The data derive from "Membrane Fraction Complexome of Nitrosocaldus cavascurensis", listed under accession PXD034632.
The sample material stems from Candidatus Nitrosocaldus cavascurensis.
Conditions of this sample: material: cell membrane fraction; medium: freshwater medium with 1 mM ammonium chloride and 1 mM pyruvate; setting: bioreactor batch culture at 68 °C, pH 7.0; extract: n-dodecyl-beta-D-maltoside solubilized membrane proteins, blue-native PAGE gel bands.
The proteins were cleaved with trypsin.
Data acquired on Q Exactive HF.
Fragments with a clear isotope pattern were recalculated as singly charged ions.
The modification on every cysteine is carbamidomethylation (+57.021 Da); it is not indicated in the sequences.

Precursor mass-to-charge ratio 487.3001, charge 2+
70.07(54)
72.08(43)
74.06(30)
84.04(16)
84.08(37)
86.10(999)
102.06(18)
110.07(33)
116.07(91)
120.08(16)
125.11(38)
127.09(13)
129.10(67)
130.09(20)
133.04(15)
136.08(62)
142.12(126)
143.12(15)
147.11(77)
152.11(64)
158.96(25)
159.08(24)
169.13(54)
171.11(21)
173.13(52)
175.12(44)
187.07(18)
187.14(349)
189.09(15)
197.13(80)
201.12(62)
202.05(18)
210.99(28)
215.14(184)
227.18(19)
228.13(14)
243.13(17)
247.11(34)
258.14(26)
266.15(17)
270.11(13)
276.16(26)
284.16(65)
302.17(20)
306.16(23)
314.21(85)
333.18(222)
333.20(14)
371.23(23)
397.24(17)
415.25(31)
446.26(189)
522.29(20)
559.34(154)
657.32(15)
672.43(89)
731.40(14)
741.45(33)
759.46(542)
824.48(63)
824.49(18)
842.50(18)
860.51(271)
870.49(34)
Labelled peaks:
imm T: 74.06
imm E-H2O: 84.04
imm K-NH3: 84.08
imm L/I: 86.10
imm E: 102.06
y1-H2O+: 129.10
y1-NH3+: 130.09
internal IG-CO: 143.12
y1+: 147.11
internal GE-CO: 159.08
internal IG: 171.11
internal SL-CO: 173.13
internal GE: 187.07
a2+: 187.14
internal TS: 189.09
b2-H2O+: 197.13
internal SL: 201.12
b2+: 215.14
internal LL: 227.18
y2-H2O+: 258.14
y2+: 276.16
b3-H2O+: 284.16
b3+: 302.17
internal SLL: 314.21
y3+: 333.18
y7-H2O++: 371.23
b4-H2O+: 397.24
b4+: 415.25
y4+: 446.26
y5+: 559.34
y6+: 672.43
y7-H2O+: 741.45
y7+: 759.46
y8-H2O+: 842.50
y8+: 860.51
Interpretation: LTSLLIGEK - 99%
Calculated mass: 972.5855 Da
Organism: Candidatus Nitrosocaldus
Neutral mass: 972.586 Da